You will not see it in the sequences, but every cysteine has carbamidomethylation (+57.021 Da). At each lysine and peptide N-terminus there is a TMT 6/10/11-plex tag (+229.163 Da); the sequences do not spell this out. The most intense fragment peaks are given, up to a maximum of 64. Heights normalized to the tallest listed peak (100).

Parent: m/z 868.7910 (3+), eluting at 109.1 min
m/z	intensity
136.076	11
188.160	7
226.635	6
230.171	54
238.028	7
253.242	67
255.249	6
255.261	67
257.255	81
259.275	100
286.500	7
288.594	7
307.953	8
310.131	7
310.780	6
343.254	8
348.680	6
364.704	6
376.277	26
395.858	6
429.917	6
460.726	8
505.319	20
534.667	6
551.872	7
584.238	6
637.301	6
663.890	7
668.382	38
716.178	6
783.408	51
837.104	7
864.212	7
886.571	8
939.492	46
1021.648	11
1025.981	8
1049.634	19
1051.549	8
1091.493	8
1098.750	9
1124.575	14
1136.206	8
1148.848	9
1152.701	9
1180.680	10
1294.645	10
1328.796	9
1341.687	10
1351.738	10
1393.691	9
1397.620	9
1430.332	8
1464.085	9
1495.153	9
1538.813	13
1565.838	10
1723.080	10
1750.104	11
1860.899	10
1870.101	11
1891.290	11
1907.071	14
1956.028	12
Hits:
1. LKGEYMGNEGQGVDYEK, 99%
Formula: C106[13C]12H185N24[15N]3O36S
Error: +0.1 ppm
Matched intensity: 32%
Bond coverage: 11 of 16
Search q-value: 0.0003
Protein: DUF547 domain-containing protein (MGAL_10B021965, A0A8B6DNY9)
Location: 45-61
Organism: Mytilus galloprovincialis
Annotation:
| m/z | ion |
|---|---|
| 230.171 | whole tag |
| 783.408 | y4 |
| 939.492 | y6 |
| 668.382 | y3 |
| 376.277 | y1 |
| 505.319 | y2 |
| 1049.634 | b5 |
| 1124.575 | y8 |
| 136.076 | Imm-Y |
| 1021.648 | a5 |
| 1180.680 | b6 |
| 1351.738 | b8 |
| 886.571 | b4 |
| 343.254 | b1 |

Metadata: Taxonomy: Mytilus galloprovincialis. Experimental condition: run type: fraction series; material: gills; mixed conditions: control, solvent control (acetone) and TDCPP 10 µg/L at 7 and 28 days; extract: high pH reversed-phase peptide fraction; fraction: fraction 4. Proteins were subjected to digestion with trypsin. Instrument | LTQ Orbitrap Elite.